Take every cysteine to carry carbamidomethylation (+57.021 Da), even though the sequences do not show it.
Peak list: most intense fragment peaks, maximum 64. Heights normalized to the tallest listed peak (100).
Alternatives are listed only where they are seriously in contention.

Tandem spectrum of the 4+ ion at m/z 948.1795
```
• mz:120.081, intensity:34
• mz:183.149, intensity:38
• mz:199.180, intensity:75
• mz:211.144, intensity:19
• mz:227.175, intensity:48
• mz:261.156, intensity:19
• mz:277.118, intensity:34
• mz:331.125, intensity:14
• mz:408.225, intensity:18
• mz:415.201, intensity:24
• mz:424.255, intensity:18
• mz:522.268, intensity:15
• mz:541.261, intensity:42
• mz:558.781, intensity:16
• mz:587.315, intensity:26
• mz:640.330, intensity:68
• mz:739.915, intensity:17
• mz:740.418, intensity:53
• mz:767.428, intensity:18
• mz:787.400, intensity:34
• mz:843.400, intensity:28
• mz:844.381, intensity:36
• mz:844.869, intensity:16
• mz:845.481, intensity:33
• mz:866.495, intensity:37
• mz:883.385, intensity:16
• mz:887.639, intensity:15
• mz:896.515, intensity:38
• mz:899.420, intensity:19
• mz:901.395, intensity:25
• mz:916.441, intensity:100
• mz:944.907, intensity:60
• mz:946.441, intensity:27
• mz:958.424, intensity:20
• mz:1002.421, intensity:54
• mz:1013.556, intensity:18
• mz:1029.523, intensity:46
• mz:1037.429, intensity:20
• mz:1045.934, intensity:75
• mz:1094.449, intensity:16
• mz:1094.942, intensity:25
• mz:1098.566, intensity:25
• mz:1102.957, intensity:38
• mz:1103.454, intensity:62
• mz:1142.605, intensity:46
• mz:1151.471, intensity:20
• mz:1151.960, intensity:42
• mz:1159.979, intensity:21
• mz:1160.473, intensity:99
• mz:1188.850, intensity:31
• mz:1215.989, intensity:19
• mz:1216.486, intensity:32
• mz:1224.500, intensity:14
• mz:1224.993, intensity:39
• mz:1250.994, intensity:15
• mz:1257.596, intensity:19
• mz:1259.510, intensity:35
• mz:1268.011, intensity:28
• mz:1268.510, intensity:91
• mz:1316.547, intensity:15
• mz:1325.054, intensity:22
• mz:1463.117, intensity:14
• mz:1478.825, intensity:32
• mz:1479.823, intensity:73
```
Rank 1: ILPLSNEVFEISENNSDSNSNNN(+0.98)GNKDSSFNFNK
Match probability: 65%
Runners-up: ILPLSNEVFEISENNSDSNSN(+0.98)NNGNKDSSFNFNK (confidence 10%); ILPLSNEVFEISENNSDSNSNN(+0.98)NGNKDSSFNFNK (confidence 10%); ILPLSNEVFEISENNSDSN(+0.98)SNNNGNKDSSFNFNK (confidence 5%)
Peak assignments for the first candidate:
```
• mz:120.081, intensity:34, annotation:imm(F)
• mz:183.149, intensity:38, annotation:unassigned
• mz:199.180, intensity:75, annotation:a2
• mz:211.144, intensity:19, annotation:unassigned
• mz:227.175, intensity:48, annotation:b2
• mz:261.156, intensity:19, annotation:y2
• mz:277.118, intensity:34, annotation:unassigned
• mz:331.125, intensity:14, annotation:int SNE
• mz:408.225, intensity:18, annotation:y3
• mz:415.201, intensity:24, annotation:unassigned
• mz:424.255, intensity:18, annotation:unassigned
• mz:522.268, intensity:15, annotation:y4
• mz:541.261, intensity:42, annotation:int PLSNE
• mz:558.781, intensity:16, annotation:unassigned
• mz:587.315, intensity:26, annotation:unassigned
• mz:640.330, intensity:68, annotation:int PLSNEV
• mz:739.915, intensity:17, annotation:unassigned
• mz:740.418, intensity:53, annotation:unassigned
• mz:767.428, intensity:18, annotation:b7
• mz:787.400, intensity:34, annotation:unassigned
• mz:843.400, intensity:28, annotation:y7
• mz:844.381, intensity:36, annotation:unassigned
• mz:844.869, intensity:16, annotation:unassigned
• mz:845.481, intensity:33, annotation:unassigned
• mz:866.495, intensity:37, annotation:b8
• mz:883.385, intensity:16, annotation:y24^3+
• mz:887.639, intensity:15, annotation:unassigned
• mz:896.515, intensity:38, annotation:unassigned
• mz:899.420, intensity:19, annotation:unassigned
• mz:901.395, intensity:25, annotation:y16^2+
• mz:916.441, intensity:100, annotation:unassigned
• mz:944.907, intensity:60, annotation:y17^2+
• mz:946.441, intensity:27, annotation:unassigned
• mz:958.424, intensity:20, annotation:y8
• mz:1002.421, intensity:54, annotation:y18^2+
• mz:1013.556, intensity:18, annotation:b9
• mz:1029.523, intensity:46, annotation:unassigned
• mz:1037.429, intensity:20, annotation:y19-17^2+
• mz:1045.934, intensity:75, annotation:y19^2+
• mz:1094.449, intensity:16, annotation:y20-17^2+
• mz:1094.942, intensity:25, annotation:y20-17^2+ isotope
• mz:1098.566, intensity:25, annotation:unassigned
• mz:1102.957, intensity:38, annotation:y20^2+
• mz:1103.454, intensity:62, annotation:y20^2+ isotope
• mz:1142.605, intensity:46, annotation:b10
• mz:1151.471, intensity:20, annotation:y21-17^2+
• mz:1151.960, intensity:42, annotation:unassigned
• mz:1159.979, intensity:21, annotation:y21^2+
• mz:1160.473, intensity:99, annotation:unassigned
• mz:1188.850, intensity:31, annotation:unassigned
• mz:1215.989, intensity:19, annotation:y22-17^2+
• mz:1216.486, intensity:32, annotation:y22-17^2+ isotope
• mz:1224.500, intensity:14, annotation:y22^2+
• mz:1224.993, intensity:39, annotation:y22^2+ isotope
• mz:1250.994, intensity:15, annotation:unassigned
• mz:1257.596, intensity:19, annotation:y11
• mz:1259.510, intensity:35, annotation:y23-17^2+
• mz:1268.011, intensity:28, annotation:y23^2+
• mz:1268.510, intensity:91, annotation:unassigned
• mz:1316.547, intensity:15, annotation:unassigned
• mz:1325.054, intensity:22, annotation:unassigned
• mz:1463.117, intensity:14, annotation:unassigned
• mz:1478.825, intensity:32, annotation:unassigned
• mz:1479.823, intensity:73, annotation:unassigned
```

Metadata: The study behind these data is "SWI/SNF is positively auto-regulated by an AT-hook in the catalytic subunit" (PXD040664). Origin (species): Saccharomyces cerevisiae. Recorded for this sample: material: purified SWI/SNF complex bound to nucleosomes; treatment: BS3 crosslinking; dose: 115 uM BS3; time: 2 h crosslinking. Digestion enzyme: trypsin. Instrument used: LTQ Orbitrap Elite. Fragmentation used: HCD.